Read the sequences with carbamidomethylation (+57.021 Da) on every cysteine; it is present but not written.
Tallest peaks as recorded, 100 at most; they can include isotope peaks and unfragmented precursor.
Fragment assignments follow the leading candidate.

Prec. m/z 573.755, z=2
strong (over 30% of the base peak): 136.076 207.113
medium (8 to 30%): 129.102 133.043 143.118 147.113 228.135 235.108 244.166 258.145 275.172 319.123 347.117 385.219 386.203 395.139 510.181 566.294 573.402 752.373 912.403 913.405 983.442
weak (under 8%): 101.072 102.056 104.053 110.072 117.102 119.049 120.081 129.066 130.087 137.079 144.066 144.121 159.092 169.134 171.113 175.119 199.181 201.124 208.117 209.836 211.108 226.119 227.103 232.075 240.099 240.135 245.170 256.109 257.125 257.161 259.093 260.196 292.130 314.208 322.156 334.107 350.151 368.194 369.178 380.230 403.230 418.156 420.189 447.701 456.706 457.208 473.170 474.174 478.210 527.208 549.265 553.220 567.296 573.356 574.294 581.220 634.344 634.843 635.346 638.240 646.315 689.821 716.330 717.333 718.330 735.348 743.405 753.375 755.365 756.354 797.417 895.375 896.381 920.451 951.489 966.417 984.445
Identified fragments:
147.113  y1 +K
275.172  y2 +Q
403.230  y3 +Q
566.294  y4 +Y
752.373  y5 +W
912.403  y6 +C
456.706  y6(2+)
983.442  y7 +A
235.108  b2 +YA
395.139  b3 +C
581.220  b4 +W
129.102  y1-H2O
130.087  y1-NH3
257.161  y2-H2O
258.145  y2-NH3
385.219  y3-H2O
386.203  y3-NH3
549.265  y4-NH3
735.348  y5-NH3
895.375  y6-NH3
966.417  y7-NH3
207.113  a2
553.220  a4
232.075  AC internal
257.125  QQ internal
292.130  YQ internal
319.123  CW-CO internal
322.156  WY-CO internal
347.117  CW internal
350.151  WY internal
418.156  ACW internal
420.189  YQQ internal
478.210  WYQ internal
510.181  CWY internal
638.240  CWYQ internal
101.072  imm Q
133.043  imm C(cam)
136.076  imm Y
159.092  imm W
137.079  imm Y iso1
208.117  a2 iso1
457.208  y6(2+) iso1
567.296  y4 iso1
753.375  y5 iso1
896.381  y6-NH3 iso1
913.405  y6 iso1
984.445  y7 iso1
Ranking:
1. YACWYQQK	near certain, 99%
Molecular formula: C53H71N13O14S
Monoisotopic mass: 1145.4964 Da
Matched intensity: 71%
Bonds covered: 7 of 7
Protein: Immunoglobulin lambda variable 3-1 (IGLV3-1, P01715)
Order not fixed by the main ion series: none

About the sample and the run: Species: Homo sapiens. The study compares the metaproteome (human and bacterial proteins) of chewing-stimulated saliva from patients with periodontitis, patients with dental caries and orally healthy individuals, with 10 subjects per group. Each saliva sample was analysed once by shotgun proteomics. Recorded for this sample: material: stimulated saliva; extract: LysC and trypsin digest; method: nano-LC C18 reversed phase, Q Exactive HF, top12 DDA HCD. The protease used was trypsin. Fragmentation: HCD.